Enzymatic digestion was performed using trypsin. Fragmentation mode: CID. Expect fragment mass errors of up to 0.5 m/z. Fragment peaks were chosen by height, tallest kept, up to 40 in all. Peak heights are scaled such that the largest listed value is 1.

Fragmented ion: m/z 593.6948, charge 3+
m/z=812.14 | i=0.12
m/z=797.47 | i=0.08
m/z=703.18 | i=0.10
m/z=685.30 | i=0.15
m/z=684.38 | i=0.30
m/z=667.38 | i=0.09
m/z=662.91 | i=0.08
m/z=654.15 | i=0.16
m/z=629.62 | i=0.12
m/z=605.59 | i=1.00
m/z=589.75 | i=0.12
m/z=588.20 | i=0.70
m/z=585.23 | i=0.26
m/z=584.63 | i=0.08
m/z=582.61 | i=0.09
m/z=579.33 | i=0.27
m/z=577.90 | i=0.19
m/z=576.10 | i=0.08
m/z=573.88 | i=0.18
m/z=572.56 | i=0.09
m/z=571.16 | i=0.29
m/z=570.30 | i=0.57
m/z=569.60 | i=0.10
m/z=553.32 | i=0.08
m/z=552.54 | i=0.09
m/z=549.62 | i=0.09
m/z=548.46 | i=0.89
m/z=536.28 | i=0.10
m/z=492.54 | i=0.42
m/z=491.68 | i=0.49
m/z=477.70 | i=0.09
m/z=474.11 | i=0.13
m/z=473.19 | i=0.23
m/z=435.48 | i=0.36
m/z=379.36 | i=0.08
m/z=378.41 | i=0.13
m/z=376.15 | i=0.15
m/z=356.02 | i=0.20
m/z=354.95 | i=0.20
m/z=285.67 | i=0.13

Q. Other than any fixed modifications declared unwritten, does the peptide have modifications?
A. Yes. Present: a TMT 6/10/11-plex tag on the N-terminus and a TMT 6/10/11-plex tag on K11.

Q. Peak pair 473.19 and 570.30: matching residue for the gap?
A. Difference 97.11, in line with proline (P) (residue mass 97.05).

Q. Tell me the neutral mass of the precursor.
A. Using (m/z − 1.00728) × 3, the mass is 1778.063 Da.

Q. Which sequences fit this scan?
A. (tmt)-NFHQLLLNPPK(tmt) - 99%

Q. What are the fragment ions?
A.
605.59	b8^2+
548.46	b7^2+
570.30	y3
491.68	b6^2+
435.48	b5^2+
684.38	y4
473.19	y2
654.15	b9^2+
376.15	y1
685.30	y4 M+1
285.67	y3^2+
667.38	y4-17
576.10	y8^2+
797.47	y5

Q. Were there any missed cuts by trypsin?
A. There are none.

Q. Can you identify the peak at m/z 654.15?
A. The annotation at m/z 654.15 is b9^2+, which stands for the first 9 residues (NFHQLLLNP), charge 2+.